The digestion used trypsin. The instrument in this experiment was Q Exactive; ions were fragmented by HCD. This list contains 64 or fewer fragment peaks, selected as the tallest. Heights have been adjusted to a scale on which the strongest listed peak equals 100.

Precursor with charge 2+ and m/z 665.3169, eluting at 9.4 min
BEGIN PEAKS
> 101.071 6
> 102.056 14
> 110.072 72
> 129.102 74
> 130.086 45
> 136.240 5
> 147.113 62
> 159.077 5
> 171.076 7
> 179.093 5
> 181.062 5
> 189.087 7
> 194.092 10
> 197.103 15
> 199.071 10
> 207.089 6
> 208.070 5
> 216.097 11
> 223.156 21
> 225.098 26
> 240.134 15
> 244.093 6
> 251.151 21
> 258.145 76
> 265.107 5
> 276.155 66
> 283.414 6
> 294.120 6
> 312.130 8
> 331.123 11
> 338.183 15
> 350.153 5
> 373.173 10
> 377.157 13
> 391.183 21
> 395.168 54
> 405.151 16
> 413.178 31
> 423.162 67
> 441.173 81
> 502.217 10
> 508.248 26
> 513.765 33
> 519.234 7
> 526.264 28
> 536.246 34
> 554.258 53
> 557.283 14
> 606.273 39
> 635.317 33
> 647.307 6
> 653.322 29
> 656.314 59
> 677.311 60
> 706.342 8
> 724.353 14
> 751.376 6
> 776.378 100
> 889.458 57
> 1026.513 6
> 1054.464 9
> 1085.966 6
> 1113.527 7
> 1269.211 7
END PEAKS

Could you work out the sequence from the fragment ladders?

The precursor is at m/z 665.3169, its charge is 2+, and its neutral mass is 1328.619 Da.

The y series is read from the C-terminus and starts from water plus a proton (19.018):
y1 147.113: +128.095 = K
y2 276.155: +129.042 = E
y3 391.183: +115.028 = D
y4 519.234: +128.051 = Q
y5 606.273: +87.039 = S
y6 677.311: +71.038 = A
y7 776.378: +99.067 = V
y8 889.458: +113.080 = L/I
y9 1026.513: +137.055 = H
MH+ exceeds the last y ion by 303.11, corresponding to an unassigned stretch

b series, read from the N-terminus, beginning at a proton (1.007):
b(n) 441.173: +440.166 = an unassigned stretch
b(n) 554.258: +113.085 = L/I
b(n) 653.322: +99.064 = V
b(n) 724.353: +71.031 = A

Partial sequence: (303.11 Da)HLVASQDEK. Each L may be isoleucine.

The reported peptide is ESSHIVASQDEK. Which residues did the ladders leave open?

Gap 303.11 -> ESS (303.107)
Total: 1328.621 Da calculated, 1328.619 Da from the precursor.

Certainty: 99%
Peaks accounted for:
101.071: immonium Q
102.056: a1
110.072: immonium H
129.102: y1-H2O
130.086: y1-NH3
147.113: y1
159.077: internal AS
189.087: a2
197.103: internal SH-CO
199.071: b2-H2O
207.089: internal SH-H2O
216.097: internal SQ
223.156: internal HI-CO
225.098: internal SH
244.093: internal QD
251.151: internal HI
258.145: y2-H2O
276.155: y2
294.120: internal SSH-H2O
312.130: internal SSH
331.123: internal SQD
338.183: internal SHI
373.173: y3-H2O
391.183: y3
413.178: a4
423.162: b4-H2O
441.173: b4
502.217: y4-NH3
513.765: y9++
519.234: y4
526.264: a5
536.246: b5-H2O
554.258: b5
557.283: y10++
606.273: y5
635.317: b6-H2O
653.322: b6
656.314: parent-H2O++
677.311: y6
724.353: b7
776.378: y7
889.458: y8
1026.513: y9